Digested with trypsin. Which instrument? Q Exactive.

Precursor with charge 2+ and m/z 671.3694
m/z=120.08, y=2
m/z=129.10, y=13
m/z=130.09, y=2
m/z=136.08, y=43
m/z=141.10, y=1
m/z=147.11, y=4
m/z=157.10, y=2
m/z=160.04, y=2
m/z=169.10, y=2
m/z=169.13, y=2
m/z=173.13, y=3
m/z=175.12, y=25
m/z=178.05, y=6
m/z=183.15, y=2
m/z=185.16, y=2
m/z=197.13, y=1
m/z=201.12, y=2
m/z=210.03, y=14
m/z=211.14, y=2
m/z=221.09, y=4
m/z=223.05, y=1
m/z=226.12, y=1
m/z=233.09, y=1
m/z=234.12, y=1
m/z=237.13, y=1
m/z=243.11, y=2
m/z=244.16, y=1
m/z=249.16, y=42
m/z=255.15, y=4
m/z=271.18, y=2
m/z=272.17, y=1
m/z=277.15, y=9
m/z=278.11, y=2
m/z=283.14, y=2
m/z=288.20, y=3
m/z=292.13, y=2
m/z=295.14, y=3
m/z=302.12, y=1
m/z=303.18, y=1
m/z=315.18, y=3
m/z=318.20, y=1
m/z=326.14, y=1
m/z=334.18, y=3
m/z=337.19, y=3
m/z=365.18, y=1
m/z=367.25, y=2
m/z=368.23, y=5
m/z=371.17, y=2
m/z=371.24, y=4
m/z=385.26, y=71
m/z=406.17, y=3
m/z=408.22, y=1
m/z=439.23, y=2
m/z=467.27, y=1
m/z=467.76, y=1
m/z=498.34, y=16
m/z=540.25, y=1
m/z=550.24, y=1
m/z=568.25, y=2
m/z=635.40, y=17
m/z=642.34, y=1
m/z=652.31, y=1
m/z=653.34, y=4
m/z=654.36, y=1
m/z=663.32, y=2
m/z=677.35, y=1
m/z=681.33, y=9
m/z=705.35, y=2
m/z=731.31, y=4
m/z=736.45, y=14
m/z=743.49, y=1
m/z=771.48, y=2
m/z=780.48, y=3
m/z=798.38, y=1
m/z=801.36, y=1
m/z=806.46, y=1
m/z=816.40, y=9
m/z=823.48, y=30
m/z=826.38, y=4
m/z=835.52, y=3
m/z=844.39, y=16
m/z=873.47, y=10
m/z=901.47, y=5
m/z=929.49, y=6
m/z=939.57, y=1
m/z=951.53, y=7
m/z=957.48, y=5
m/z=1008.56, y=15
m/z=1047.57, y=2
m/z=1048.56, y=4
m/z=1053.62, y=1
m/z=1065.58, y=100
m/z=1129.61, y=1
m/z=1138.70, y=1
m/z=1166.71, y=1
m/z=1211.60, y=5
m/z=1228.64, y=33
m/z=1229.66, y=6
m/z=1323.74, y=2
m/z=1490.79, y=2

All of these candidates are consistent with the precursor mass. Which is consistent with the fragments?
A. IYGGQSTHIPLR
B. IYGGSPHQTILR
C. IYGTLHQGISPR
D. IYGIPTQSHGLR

Final answer: A, IYGGQSTHIPLR. b and y ion matches: 15 for A, 8 for B, 7 for C and 7 for D.

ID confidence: confident
Matched peaks: 136.08 [immonium Y]; 175.12 [y1]; 183.15 [int IP-28]; 211.14 [int IP]; 221.09 [int YG]; 243.11 [int GGQ]; 249.16 [a2]; 271.18 [y2-17]; 277.15 [b2]; 278.11 [int YGG]; 288.20 [y2]; 326.14 [int STH]; 334.18 [b3]; 367.25 [y3-18]; 368.23 [y3-17]; 385.26 [y3]; 406.17 [int YGGQ]; 439.23 [int STHI]; 467.27 [y8-18^2+]; 467.76 [y8-17^2+]; 498.34 [y4]; 635.40 [y5]; 736.45 [y6]; 806.46 [y7-17]; 816.40 [a8]; 823.48 [y7]; 826.38 [b8-18]; 844.39 [b8]; 929.49 [a9]; 951.53 [y8]; 957.48 [b9]; 1008.56 [y9]; 1047.57 [y10-18]; 1048.56 [y10-17]; 1065.58 [y10]; 1228.64 [y11]